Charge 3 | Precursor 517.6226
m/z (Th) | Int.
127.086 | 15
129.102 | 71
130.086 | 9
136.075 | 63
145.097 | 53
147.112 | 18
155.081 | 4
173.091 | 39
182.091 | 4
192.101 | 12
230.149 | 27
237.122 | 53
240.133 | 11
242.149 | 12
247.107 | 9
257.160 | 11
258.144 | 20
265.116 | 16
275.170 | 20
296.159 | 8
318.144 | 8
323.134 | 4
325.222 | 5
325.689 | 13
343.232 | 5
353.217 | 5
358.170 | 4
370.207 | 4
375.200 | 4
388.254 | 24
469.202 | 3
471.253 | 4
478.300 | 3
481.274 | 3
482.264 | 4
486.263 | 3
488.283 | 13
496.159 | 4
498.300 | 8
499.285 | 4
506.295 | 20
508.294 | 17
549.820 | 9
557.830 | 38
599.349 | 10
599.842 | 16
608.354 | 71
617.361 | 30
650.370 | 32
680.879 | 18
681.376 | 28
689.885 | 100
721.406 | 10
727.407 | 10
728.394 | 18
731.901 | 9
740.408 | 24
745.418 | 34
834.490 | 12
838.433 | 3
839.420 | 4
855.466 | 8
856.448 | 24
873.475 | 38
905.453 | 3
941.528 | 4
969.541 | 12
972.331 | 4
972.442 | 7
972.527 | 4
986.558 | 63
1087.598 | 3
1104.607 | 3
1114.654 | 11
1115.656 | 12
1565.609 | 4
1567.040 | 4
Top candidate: ATYTKLQQTQLQK
Est. probability: 0.99
Modified residues: none; Chemical formula: C68H115N19O22; Calculated monoisotopic mass: 1549.8464 Da; Precursor mass error: -0.3 ppm; Explained intensity: 83%; Cleavages seen: 11 of 12; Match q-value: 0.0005; Precursor neutral mass: 1549.846 Da; Residues the ladder does not order: T9-Q10
Peaks accounted for: 129.102 y1-H2O, 130.086 y1-NH3, 136.075 Y immonium, 145.097 a2, 147.112 y1, 155.081 b2-H2O, 173.091 b2, 230.149 internal-TK, 237.122 internal-TY-CO, 242.149 internal-LQ, 247.107 internal-TY-H2O, 257.160 y2-H2O, 258.144 y2-NH3, 265.116 internal-TY, 275.170 y2, 318.144 b3-H2O, 325.222 internal-TKL-H2O, 343.232 internal-TKL, 358.170 internal-QQT, 370.207 internal-LQQ, 388.254 y3, 471.253 internal-LQQT, 498.300 y4-H2O, 499.285 y4-NH3, 506.295 internal-YTKL, 557.830 y9^2, 599.349 y5-H2O, 599.842 y10-NH3^2, 608.354 y10^2, 617.361 y5, 680.879 y11-H2O^2, 681.376 y11-NH3^2, 689.885 y11^2, 727.407 y6-H2O, 728.394 y6-NH3, 731.901 y12-NH3^2, 740.408 y12^2, 745.418 y6, 855.466 y7-H2O, 856.448 y7-NH3, 873.475 y7, 969.541 y8-NH3, 986.558 y8, 1114.654 y9, 1115.656 y9 M+1

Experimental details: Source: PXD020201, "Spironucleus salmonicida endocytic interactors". The sample was prepared from Spironucleus salmonicida. Sample details: extract: native anti-HA co-immunoprecipitation eluate. The digesting enzyme was trypsin. Run on Orbitrap Fusion Lumos.